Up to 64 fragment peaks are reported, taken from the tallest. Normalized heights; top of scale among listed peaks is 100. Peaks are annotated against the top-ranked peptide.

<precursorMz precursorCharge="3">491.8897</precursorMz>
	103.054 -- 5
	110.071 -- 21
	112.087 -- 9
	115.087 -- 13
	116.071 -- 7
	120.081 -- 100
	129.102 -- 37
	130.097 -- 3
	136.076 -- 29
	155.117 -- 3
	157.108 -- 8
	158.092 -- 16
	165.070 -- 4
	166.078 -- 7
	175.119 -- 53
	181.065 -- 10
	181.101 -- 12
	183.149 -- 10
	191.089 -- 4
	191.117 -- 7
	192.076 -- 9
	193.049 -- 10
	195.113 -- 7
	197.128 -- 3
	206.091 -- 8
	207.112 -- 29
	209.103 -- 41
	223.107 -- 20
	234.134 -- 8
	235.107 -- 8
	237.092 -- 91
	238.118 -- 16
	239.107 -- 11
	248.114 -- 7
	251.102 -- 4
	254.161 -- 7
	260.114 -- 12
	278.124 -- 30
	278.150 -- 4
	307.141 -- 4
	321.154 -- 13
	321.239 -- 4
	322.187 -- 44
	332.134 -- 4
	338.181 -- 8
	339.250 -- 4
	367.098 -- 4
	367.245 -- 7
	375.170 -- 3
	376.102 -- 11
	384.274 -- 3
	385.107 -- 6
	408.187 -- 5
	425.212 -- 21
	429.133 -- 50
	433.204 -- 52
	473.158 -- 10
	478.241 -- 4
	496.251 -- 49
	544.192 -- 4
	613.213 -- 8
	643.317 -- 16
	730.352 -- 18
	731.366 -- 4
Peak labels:
ion	m/z
y1 +R	175.119
y2 +Y	338.181
y3 +S	425.212
y4 +A	496.251
y5 +F	643.317
y6 +S	730.352
b2 +AH	209.103
b3 +S[+79.9663]	376.102
b4 +P	473.158
b5 +A	544.192
y1-H2O	157.108
y1-NH3	158.092
y2-NH3	321.154
y3-NH3	408.187
y4-H2O	478.241
b3-H3PO4	278.124
b6-H2O	613.213
int SF-CO	207.112
int SY-CO	223.107
int SF	235.107
int SY	251.102
H immonium	110.071
R-NH3 immonium	112.087
F immonium	120.081
Y immonium	136.076
Suggested sequence: AHS[+79.9663]PASLSFASYR
Confidence: almost certain, 99%
Mods: phosphorylation on S3
Molecular formula: C62H93N18O22P
Calculated mass: 1472.6449 Da
Matched intensity: 51%
Bond coverage: 10 of 12
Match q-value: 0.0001
Protein match: Protein mono-ADP-ribosyltransferase PARP4 (PARP4, Q9UKK3)
Position in protein: 1333-1345
Organism: Homo sapiens
Neutral mass: 1472.647 Da
Residues the ladder does not order: A1-H2, S6-L7

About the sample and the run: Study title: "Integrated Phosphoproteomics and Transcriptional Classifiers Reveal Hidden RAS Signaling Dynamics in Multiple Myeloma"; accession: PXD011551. organism=Homo sapiens. Sample conditions: health: multiple myeloma; strain: MM.1S; extract: phosphopeptide enrichment (Fe3+-IMAC). The proteins had been digested by trypsin. Measured on Q Exactive Plus (HCD).